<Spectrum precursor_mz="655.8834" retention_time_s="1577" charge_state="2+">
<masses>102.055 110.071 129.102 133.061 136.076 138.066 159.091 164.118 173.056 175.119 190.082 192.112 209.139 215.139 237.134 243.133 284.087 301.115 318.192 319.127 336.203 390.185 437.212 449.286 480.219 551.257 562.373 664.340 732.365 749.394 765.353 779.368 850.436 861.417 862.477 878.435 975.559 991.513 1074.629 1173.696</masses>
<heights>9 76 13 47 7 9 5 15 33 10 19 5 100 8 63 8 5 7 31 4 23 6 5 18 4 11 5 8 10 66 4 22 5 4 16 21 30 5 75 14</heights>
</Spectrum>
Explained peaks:
| m/z | ion |
|---|---|
| 175.119 | y1 +R |
| 749.394 | y6 |
| 862.477 | y7 +I |
| 975.559 | y8 +L |
| 1074.629 | y9 +V |
| 1173.696 | y10 +V |
| 237.134 | b2 +HV |
| 336.203 | b3 +V |
| 449.286 | b4 +L |
| 562.373 | b5 +I |
| 732.365 | y6-NH3 |
| 318.192 | b3-H2O |
| 209.139 | a2 |
| 110.071 | imm(H) |
| 136.076 | imm(Y) |
Proposed peptide: HVVLIPSIYNR
Match confidence: firm
Other contenders: none
Molecular formula: C61H99N17O15
Matched intensity: 66%
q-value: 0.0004
From protein: Parasite-infected erythrocyte surface protein (PF3D7_0103900, Q8I2A1)
Protein's organism: Plasmodium falciparum

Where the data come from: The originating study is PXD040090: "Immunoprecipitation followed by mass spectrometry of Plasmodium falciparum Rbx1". This sample is of Plasmodium falciparum 3D7 origin. Recorded for this sample: treatment: Myc-Trap immunoprecipitation; extract: anti-Myc immunoprecipitate eluate. The protease here was trypsin. Instrument and fragmentation method: Q Exactive HF, HCD.